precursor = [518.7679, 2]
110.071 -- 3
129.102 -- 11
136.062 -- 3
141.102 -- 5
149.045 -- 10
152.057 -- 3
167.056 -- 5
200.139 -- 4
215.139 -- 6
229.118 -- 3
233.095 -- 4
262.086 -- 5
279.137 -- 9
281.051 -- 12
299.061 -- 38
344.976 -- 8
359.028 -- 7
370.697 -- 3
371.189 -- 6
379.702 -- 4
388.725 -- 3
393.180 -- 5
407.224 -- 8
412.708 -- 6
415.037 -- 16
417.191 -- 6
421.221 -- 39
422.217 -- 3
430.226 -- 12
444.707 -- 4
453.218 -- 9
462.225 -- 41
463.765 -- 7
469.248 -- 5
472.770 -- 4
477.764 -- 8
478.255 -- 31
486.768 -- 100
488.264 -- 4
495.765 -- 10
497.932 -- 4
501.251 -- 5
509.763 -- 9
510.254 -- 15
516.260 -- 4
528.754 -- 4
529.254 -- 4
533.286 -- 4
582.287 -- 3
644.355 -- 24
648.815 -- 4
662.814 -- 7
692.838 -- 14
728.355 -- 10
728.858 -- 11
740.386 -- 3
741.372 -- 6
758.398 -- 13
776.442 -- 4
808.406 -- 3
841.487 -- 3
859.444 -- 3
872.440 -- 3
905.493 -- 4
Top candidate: MERVKNM(+15.99)I (moderate); else MERVKNM(+15.99)L (very weak)
I/L variants: identical fragment masses.
Identified fragments under the best match: y2-CH4SO (215.14), a2 (233.10), y2 (279.14), b6-H2O++ (370.70), b6-NH3++ (371.19), b6++ (379.70), y6++ (388.73), y3 (393.18), b3 (417.19), b7-NH3++ (444.71), b7++ (453.22), parent-CH4SO++ (486.77), a4 (488.26), parent-H2O++ (509.76), parent-NH3++ (510.25), b4 (516.26), b5 (644.36), b6-H2O (740.39), b6-NH3 (741.37), b6 (758.40), y6 (776.44), y7-CH4SO (841.49), y7 (905.49)

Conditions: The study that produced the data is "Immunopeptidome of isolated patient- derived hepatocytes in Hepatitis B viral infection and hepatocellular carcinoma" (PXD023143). The biological material was derived from Homo sapiens. Sample details: extract: HLA-I bound peptides (immunoprecipitation). Sample preparation did not include digestion with a protease. Tandem mass spectra were obtained on Orbitrap Fusion Lumos by means of HCD fragmentation.